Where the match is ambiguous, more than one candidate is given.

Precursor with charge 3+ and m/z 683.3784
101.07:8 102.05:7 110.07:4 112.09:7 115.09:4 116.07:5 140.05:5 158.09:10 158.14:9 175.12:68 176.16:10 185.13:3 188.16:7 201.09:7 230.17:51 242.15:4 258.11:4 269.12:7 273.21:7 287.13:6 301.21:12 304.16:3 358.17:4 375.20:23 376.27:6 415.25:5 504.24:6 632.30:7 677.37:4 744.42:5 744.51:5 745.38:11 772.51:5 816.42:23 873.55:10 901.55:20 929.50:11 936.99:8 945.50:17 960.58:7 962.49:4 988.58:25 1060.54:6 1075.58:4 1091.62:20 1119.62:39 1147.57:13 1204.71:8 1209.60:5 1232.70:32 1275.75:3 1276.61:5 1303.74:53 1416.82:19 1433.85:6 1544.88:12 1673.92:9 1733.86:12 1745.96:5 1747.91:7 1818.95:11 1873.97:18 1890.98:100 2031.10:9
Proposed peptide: [+229.1629]-ANK[+229.1629]ESMIALQEAER
Match probability: 99%
Elemental formula: C81[13C]8H152N22[15N]2O28S
Share of listed intensity explained: 69%
Cleavages seen: 13 of 13
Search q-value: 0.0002
Protein: Laminin subunit beta-1 (NEMVEDRAFT_v1g187372, A7S9X8)
Residues: 1651-1664
Organism: Nematostella vectensis
Order not shown by the fragments: none
Interpreted peaks: {"101.07": "immonium Q", "102.05": "immonium E", "112.09": "immonium R-NH3", "158.09": "y1-NH3+", "175.12": "y1+", "185.13": "internal IA", "201.09": "internal EA", "230.17": "intact tag", "242.15": "internal LQ", "258.11": "internal QE", "273.21": "a1+", "287.13": "y2-NH3+", "301.21": "b1+", "304.16": "y2+", "358.17": "y3-NH3+", "375.20": "y3+", "415.25": "b2+", "504.24": "y4+", "632.30": "y5+", "677.37": "precursor-H2O+++", "744.51": "a3+", "745.38": "y6+", "772.51": "b3+", "816.42": "y7+", "873.55": "a4+", "901.55": "b4+", "929.50": "y8+", "960.58": "a5+", "988.58": "b5+", "1060.54": "y9+", "1091.62": "a6+", "1119.62": "b6+", "1147.57": "y10+", "1204.71": "a7+", "1232.70": "b7+", "1275.75": "a8+", "1276.61": "y11+", "1303.74": "b8+", "1416.82": "b9+", "1544.88": "b10+", "1673.92": "b11+", "1747.91": "y13+"}

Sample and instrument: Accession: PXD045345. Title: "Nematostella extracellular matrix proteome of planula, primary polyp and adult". Sample: Nematostella vectensis. Recorded for this sample: material: decellularized mesoglea (extracellular matrix). The sample was digested using trypsin. The peptides were measured on Q Exactive.